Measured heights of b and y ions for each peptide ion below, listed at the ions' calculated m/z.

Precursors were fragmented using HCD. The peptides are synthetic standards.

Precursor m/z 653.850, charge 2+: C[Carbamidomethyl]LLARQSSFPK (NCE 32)
147.113: 26% = y1; 244.166: 100% = y2; 274.122: 12% = b2; 387.206: 6% = b3; 391.234: 7% = y3
458.737: 2% = b8(2+); 478.266: 2% = y4; 517.293: 2% = y9(2+); 532.271: 2% = b9(2+); 614.344: 2% = b5
693.357: 2% = y6; 742.403: 2% = b6; 829.435: 4% = b7; 849.458: 3% = y7; 916.467: 21% = b8
920.495: 7% = y8; 1033.579: 11% = y9; 1063.535: 69% = b9; 1160.588: 1% = b10

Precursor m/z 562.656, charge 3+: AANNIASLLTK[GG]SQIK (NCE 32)
143.081: 28% = b2; 147.113: 16% = y1; 257.124: 7% = b3; 260.197: 9% = y2; 359.216: 6% = y5(2+)
371.167: 10% = b4; 388.255: 5% = y3; 409.740: 20% = y6(2+); 466.282: 16% = y7(2+); 475.287: 43% = y4
484.251: 11% = b5; 522.824: 6% = y8(2+); 555.289: 3% = b6; 566.340: 7% = y9(2+); 601.859: 18% = y10(2+)
642.321: 5% = b7; 658.401: 7% = y11(2+); 715.422: 9% = y12(2+); 717.425: 36% = y5; 755.405: 6% = b8
772.444: 5% = y13(2+); 807.962: 2% = y14(2+); 818.473: 100% = y6; 931.557: 59% = y7; 1044.641: 15% = y8
1131.673: 30% = y9; 1202.710: 38% = y10; 1315.794: 2% = y11

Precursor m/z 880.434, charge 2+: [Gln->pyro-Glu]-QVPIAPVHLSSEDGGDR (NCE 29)
175.119: 13% = y1; 308.160: 41% = b3; 347.167: 1% = y3; 404.189: 46% = y4; 421.245: 66% = b4
492.282: 37% = b5; 519.216: 9% = y5; 536.736: 43% = y10(2+); 586.271: 3% = y11(2+); 589.334: 2% = b6
634.797: 97% = y12(2+); 648.258: 3% = y6; 670.315: 59% = y13(2+); 688.403: 2% = b7; 726.857: 1% = y14(2+)
735.290: 11% = y7; 775.384: 68% = y15(2+); 822.322: 47% = y8; 825.462: 17% = b8; 935.406: 36% = y9
938.546: 10% = b9; 1025.578: 3% = b10; 1072.465: 38% = y10; 1171.534: 9% = y11; 1241.652: 1% = b12
1268.587: 100% = y12; 1339.624: 16% = y13; 1356.679: 9% = b13; 1452.708: 3% = y14; 1549.760: 1% = y15
1585.749: 4% = b16

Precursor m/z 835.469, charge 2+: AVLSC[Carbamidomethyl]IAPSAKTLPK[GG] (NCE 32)
171.113: 12% = b2; 261.156: 10% = y1; 284.197: 10% = b3; 358.208: 100% = y2; 371.229: 5% = b4
471.293: 8% = y3; 531.260: 6% = b5; 644.344: 4% = b6; 700.435: 4% = y5; 715.381: 2% = b7
858.504: 2% = y7; 955.557: 36% = y8; 1026.594: 19% = y9; 1098.598: 2% = b11; 1139.678: 5% = y10
1199.645: 7% = b12; 1299.709: 3% = y11; 1312.729: 9% = b13; 1386.741: 6% = y12

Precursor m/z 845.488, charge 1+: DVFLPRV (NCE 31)
215.103: 13% = b2; 362.171: 44% = b3; 371.240: 23% = y3; 475.255: 7% = b4; 484.324: 7% = y4
631.393: 21% = y5; 728.409: 9% = b6; 730.461: 100% = y6

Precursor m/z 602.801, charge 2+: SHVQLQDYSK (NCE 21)
147.113: 9% = y1; 225.098: 100% = b2; 234.145: 11% = y2; 324.167: 57% = b3; 397.208: 20% = y3
452.225: 14% = b4; 512.235: 5% = y4; 559.285: 19% = y9(2+); 565.309: 13% = b5; 640.294: 14% = y5
693.368: 5% = b6; 753.378: 19% = y6; 808.395: 18% = b7; 881.436: 57% = y7; 971.458: 11% = b8
980.505: 99% = y8; 1058.490: 6% = b9